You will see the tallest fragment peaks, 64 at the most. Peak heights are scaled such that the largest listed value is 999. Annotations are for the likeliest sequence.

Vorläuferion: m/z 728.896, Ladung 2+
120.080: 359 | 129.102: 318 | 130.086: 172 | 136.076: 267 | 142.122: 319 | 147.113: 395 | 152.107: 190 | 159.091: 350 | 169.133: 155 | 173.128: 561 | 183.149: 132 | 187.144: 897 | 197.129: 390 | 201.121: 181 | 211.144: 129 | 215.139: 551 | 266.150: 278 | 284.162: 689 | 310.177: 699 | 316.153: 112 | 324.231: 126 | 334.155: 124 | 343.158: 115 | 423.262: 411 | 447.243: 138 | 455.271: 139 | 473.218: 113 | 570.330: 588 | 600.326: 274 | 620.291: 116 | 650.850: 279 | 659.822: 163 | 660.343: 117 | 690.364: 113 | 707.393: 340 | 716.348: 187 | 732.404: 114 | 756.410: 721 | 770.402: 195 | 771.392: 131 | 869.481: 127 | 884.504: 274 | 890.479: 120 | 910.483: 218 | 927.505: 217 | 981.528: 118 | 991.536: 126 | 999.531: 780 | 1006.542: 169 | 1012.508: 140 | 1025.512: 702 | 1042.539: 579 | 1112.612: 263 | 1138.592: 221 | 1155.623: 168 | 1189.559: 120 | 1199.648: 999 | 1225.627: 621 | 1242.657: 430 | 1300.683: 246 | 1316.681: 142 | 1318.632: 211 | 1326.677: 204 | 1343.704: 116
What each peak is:
147.113	y1
310.177	y2
423.262	y3
570.330	y4
756.410	y5
927.505	y6
1042.539	y7
1155.623	y8
1242.657	y9
1343.704	y10
215.139	b2
129.102	y1-H2O
130.086	y1-NH3
910.483	y6-NH3
1025.512	y7-NH3
1138.592	y8-NH3
1225.627	y9-NH3
1326.677	y10-NH3
197.129	b2-H2O
284.162	b3-H2O
187.144	a2
316.153	SID internal
334.155	WF internal
447.243	WFL internal
473.218	DK[Carbamyl]W internal
120.080	imm(F)
136.076	imm(Y)
159.091	imm(W)
First choice: LTSIDK[Carbamyl]WFLYK (90%)
Formula: C71H105N15O18
Calculated monoisotopic mass: 1455.7762 Da
Explained intensity: 57%
Backbone bonds with an ion: 10 of 10
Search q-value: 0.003
Neutral mass: 1455.777 Da
Residues the ladder does not order: none

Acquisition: The analysed material came from Mus musculus. Sample details: material: liver; extract: carbamyl-lysine peptide immunoenrichment. Proteins were cut into peptides with trypsin. Mass spectrometer Orbitrap Fusion Lumos, fragmentation HCD.